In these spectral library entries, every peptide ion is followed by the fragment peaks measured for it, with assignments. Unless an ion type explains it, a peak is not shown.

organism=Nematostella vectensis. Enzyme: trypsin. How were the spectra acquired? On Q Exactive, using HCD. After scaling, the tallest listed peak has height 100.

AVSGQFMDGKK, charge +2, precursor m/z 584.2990
84.045 5 immonium Q-NH3
84.082 12 immonium K-NH3
101.072 11 immonium Q
129.102 18 y1-H2O
130.086 4 y1-NH3
143.118 100 a2
147.114 9 y1
171.113 37 b2
273.120 5 internal SGQ
332.229 14 y3
447.258 4 y4
499.242 15 y9 2+
578.295 11 y5
725.367 10 y6
910.441 11 y8
997.478 46 y9
Confidence: 99%

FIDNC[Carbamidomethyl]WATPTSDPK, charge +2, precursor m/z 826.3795
120.082 100 immonium F
129.103 79 y1-H2O
130.086 11 y1-NH3
133.044 33 immonium C(cam)
147.113 12 y1
159.092 17 immonium W
201.124 15 internal ID-CO
229.119 13 internal ID
233.166 93 a2
244.167 86 y2
261.162 12 b2
390.110 14 internal DNC[Carbamidomethyl]
490.230 17 b4
644.326 79 y6
745.378 51 y7
816.409 58 y8
1002.483 29 y9
1162.516 13 y10
1391.595 39 y12
Confidence: 99%